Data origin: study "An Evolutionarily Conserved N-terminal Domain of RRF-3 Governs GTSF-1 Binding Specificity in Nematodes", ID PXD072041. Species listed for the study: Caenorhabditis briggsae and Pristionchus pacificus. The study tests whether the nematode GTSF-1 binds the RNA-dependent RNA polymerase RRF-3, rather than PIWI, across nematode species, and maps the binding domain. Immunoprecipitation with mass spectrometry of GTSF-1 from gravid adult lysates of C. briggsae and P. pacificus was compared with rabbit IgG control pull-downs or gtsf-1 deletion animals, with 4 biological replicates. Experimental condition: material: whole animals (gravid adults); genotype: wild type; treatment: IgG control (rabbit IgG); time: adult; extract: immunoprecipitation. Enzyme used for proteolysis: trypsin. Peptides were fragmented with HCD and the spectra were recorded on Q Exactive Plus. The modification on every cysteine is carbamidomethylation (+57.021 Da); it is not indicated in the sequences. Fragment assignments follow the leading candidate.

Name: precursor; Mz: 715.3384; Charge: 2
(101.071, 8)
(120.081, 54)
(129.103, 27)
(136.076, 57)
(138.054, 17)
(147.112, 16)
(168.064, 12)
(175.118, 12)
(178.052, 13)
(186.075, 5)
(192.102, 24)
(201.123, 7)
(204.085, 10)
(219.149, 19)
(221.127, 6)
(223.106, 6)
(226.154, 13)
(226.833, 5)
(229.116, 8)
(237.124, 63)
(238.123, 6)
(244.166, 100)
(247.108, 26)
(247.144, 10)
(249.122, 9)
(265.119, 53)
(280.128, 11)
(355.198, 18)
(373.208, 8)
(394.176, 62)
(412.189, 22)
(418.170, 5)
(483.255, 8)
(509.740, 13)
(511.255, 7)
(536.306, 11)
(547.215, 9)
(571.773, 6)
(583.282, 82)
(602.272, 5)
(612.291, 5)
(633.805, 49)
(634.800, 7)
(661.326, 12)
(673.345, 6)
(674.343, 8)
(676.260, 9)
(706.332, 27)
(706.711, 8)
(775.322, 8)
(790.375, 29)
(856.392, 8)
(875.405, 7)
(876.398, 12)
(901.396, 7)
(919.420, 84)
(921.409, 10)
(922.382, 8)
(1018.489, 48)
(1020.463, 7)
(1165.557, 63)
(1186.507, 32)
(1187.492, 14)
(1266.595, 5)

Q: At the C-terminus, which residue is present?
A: That is lysine (K).

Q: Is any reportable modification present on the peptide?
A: None.

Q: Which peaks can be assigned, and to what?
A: 147.112 (y1+ +K); 244.166 (y2+ +P); 373.208 (y3+ +E); 790.375 (y6+ +ECK); 919.420 (y7+ +E); 1018.489 (y8+ +V); 1165.557 (y9+ +F); 583.282 (y9++); 1266.595 (y10+ +T); 633.805 (y10++); 265.119 (b2+ +YT); 412.189 (b3+ +F); 511.255 (b4+ +V); 1186.507 (b9+); 129.103 (y1-H2O+); 226.154 (y2-H2O+); 355.198 (y3-H2O+); 247.108 (b2-H2O+); 394.176 (b3-H2O+); 237.124 (a2+); 706.332 (parent-H2O++); 201.123 (int. VE-CO); 219.149 (int. FV-CO); 221.127 (int. TF-CO); 229.116 (int. VE); 247.144 (int. FV); 249.122 (int. TF); 547.215 (int. EECK); 120.081 (imm F); 136.076 (imm Y)

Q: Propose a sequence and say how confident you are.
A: YTFVEECKEPK
ID confidence: high

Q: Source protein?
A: Cct-6 (WBGene00107438, A0A2A6C9A0, Pristionchus pacificus), residues 693 to 703 (not unique: other genes encoding it, 1).

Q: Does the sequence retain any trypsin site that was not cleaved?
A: Yes; the enzyme missed 1, after K8.